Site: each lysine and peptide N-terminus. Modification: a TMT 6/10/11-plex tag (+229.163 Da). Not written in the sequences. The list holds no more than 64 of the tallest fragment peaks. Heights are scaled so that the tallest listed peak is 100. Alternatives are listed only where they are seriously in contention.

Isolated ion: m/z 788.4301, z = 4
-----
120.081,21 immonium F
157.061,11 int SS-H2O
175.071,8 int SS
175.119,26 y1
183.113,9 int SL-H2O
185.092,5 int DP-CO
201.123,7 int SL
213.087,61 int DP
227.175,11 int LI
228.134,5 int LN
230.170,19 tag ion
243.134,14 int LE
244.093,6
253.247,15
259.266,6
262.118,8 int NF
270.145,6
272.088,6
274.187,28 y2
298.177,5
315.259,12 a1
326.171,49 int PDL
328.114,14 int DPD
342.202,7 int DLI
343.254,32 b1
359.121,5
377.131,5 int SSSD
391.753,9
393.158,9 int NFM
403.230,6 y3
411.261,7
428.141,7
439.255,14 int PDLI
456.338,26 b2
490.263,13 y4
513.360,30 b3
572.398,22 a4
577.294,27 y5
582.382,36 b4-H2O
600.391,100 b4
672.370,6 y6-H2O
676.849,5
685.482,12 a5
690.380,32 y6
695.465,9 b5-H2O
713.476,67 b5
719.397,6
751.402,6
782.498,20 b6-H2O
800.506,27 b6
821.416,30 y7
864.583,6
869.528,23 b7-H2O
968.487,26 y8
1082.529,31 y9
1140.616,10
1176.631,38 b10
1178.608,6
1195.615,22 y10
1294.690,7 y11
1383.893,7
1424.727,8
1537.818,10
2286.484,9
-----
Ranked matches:
* ILGSLSSSSDPDLILEVLNFMLSSEVR	0.99
PTMs: only the fixed ones
Formula: C136[13C]4H233N32[15N]O46S
Error: +5.7 ppm
Intensity explained: 87%
Bond coverage: 18 of 26
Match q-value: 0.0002

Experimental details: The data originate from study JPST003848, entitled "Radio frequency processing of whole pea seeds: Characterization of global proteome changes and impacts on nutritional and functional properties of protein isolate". Organism: Lathyrus oleraceus subsp. oleraceus. Conditions of this sample: material: seed protein isolate. Enzymatic digestion was performed using trypsin. Instrument used: Q Exactive.